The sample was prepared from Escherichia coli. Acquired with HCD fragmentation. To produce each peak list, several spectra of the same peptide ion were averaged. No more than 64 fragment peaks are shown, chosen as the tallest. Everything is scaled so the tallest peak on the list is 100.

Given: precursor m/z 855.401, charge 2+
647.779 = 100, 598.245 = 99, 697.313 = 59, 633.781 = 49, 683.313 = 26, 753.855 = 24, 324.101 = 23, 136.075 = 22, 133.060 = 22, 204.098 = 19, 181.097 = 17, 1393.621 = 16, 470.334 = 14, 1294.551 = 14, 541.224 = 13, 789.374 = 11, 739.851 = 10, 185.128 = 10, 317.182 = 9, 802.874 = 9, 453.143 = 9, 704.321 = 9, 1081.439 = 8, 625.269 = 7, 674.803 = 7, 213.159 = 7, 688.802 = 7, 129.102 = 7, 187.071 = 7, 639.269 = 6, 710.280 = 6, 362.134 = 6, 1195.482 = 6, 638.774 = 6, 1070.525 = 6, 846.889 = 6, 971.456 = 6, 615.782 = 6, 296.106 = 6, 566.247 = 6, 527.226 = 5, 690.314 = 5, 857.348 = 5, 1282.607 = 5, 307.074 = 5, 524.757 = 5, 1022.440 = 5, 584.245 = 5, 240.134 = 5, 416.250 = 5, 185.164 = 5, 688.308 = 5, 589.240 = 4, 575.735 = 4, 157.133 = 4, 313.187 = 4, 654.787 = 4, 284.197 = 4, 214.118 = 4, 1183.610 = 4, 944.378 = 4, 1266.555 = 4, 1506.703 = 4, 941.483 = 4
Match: YC[+57.0215]EKEFSHNVVLAN (confident)
PTMs: carbamidomethylation on C2
Chemical formula: C75H112N20O24S
Calculated mass: 1708.7879 Da
Matched intensity: 70%
Taxon: Escherichia coli
Residues the ladder does not order: Y1-C2, K4-E5
Fragment matches:
b10++	647.779
b9++	598.245
b11++	697.313
b12++	753.855
b2	324.101
Y immonium	136.075
y1	133.060
y2	204.098
b11	1393.621
b10	1294.551
b8++	541.224
b13++	789.374
int. LA	185.128
y3	317.182
b3	453.143
b8	1081.439
int. VL	213.159
b11-NH3++	688.802
y2-NH3	187.071
b10-NH3++	639.269
b5	710.280
b9	1195.482
b10-H2O++	638.774
prec-NH3++	846.889
a2	296.106
b6	857.348
y4	416.250
int. VL-CO	185.164
b11-H2O++	688.308
b9-H2O++	589.240
int. LA-CO	157.133
int. NVV	313.187
int. VLA	284.197
int. NV	214.118
b7	944.378
a10	1266.555
b12	1506.703